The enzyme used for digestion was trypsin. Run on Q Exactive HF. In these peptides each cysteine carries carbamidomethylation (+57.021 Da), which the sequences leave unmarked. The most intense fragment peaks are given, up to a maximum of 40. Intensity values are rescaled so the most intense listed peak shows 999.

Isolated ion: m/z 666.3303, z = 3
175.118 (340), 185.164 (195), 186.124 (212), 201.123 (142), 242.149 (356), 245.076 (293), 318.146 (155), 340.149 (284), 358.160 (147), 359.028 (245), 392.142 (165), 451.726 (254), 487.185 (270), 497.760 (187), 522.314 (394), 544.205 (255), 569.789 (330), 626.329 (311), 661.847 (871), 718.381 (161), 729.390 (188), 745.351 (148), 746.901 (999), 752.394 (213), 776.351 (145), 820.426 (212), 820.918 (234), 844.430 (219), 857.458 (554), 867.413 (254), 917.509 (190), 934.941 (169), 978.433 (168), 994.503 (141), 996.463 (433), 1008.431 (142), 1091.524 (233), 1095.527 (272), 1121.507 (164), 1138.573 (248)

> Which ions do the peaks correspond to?
175.12 = y1, 729.39 = y6, 857.46 = y8, 497.76 = y9^2, 1138.57 = y11, 569.79 = y11^2, 626.33 = y12^2, 661.85 = y13^2, 746.90 = y15^2, 820.43 = y16^2, 245.08 = b2, 358.16 = b3, 340.15 = b3-18, 487.19 = b4-18, 544.21 = b5-18, 867.41 = b17-18^2, 242.15 = internal IQ, 318.15 = internal LM[Oxidation]G

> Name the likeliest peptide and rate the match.
EDLM[Oxidation]GLAIGSHGANIQQAR
ID confidence: 0.90

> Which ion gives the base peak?
mz=746.901; ion=y15^2; description=the last 15 residues (GLAIGSHGANIQQAR), charge 2+

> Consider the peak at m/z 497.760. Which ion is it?
The ion at m/z 497.760 is y9^2, corresponding to the last 9 residues (HGANIQQAR), charge 2+.

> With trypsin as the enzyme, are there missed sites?
No missed sites.

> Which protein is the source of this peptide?
Agenet-like domain-containing protein (100121281, A0A7M7HC41), residues 252 to 270.